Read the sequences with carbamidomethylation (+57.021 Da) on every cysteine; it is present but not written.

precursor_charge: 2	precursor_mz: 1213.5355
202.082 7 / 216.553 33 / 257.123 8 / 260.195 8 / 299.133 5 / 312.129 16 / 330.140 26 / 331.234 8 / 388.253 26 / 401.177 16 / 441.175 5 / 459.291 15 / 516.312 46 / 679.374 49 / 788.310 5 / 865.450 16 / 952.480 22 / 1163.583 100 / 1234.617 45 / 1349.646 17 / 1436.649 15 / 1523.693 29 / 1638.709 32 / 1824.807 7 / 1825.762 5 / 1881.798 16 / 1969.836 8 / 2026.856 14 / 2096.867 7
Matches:
  NSQAGSGWDSSDAPNSWYGAGAIK	very high
Calculated mass: 2425.0571 Da
Precursor mass error: -0.3 ppm
Matched intensity: 78%
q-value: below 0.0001
Fragment ions: y11 1163.583, y7 679.374, y6 516.312, y12 1234.617, y15 1523.693, b3 330.140, y4 388.253, y9 952.480, y13 1349.646, b3-H2O 312.129, y8 865.450, b4 401.177, y5 459.291, internal-QAG 257.123, y3 331.234, y2 260.195, b2 202.082, y17 1824.807, b5-NH3 441.175, internal-PNS 299.133

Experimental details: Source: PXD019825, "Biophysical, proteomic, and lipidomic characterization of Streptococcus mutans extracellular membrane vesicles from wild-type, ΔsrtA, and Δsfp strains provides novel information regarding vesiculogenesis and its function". Sample origin: Streptococcus mutans serotype C. Peptides were produced with trypsin as the protease. Data acquired on Q Exactive HF.